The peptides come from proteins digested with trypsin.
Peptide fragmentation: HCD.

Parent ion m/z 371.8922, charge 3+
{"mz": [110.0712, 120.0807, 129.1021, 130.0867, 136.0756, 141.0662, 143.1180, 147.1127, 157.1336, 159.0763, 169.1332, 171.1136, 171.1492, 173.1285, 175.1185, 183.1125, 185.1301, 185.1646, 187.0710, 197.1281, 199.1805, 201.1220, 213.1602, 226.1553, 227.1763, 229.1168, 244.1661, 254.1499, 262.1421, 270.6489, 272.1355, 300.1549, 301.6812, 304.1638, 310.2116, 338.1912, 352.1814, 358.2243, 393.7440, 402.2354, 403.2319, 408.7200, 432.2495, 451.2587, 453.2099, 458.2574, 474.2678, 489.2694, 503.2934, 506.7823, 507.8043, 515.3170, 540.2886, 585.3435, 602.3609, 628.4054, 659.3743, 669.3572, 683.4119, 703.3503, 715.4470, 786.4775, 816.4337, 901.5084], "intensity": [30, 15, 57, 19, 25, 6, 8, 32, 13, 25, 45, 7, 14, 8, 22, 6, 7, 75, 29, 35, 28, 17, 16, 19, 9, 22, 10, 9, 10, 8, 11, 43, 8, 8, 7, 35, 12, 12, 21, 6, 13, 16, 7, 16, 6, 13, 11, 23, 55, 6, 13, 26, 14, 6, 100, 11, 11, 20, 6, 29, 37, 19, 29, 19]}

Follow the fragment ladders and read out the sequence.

The neutral mass calculated from the precursor m/z 371.8922 and charge 3+ is 1112.655 Da.

y-ion ladder, read starting at the C-terminus, from H2O plus a proton (19.018):
y1 147.1127: +128.0949 = K
y3 432.2495: +285.1368 = possibly E + R, or V + W
y4 503.2934: +71.0439 = A
y5 602.3609: +99.0675 = V
y6 715.4470: +113.0861 = L/I
y7 786.4775: +71.0305 = A
y8 901.5084: +115.0309 = D
From the last y ion to the intact peptide (MH+): 212.15 = possibly L/I + V

What the steps support is [212.15 Da]DALVA[285.1368 Da]K; they leave the rest open. L = Leu or Ile.

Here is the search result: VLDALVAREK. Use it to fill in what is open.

212.15: VL, 212.152 by calculation
285.1368: RE, 285.144 by calculation
The whole peptide comes to 1112.655 Da, against 1112.655 measured.

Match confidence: 0.99
Peak assignments: 602.3609 is y5, 185.1646 is a2, 129.1021 is y1-H2O, 503.2934 is y4, 300.1549 is int. LDA, 715.4470 is y6, 147.1127 is y1, 393.7440 is y7²⁺, 130.0867 is y1-NH3, 786.4775 is y7, 901.5084 is y8, 451.2587 is y8²⁺, 213.1602 is b2, 507.8043 is y9²⁺, 358.2243 is y6²⁺, 301.6812 is y5²⁺, 432.2495 is y3, 585.3435 is y5-NH3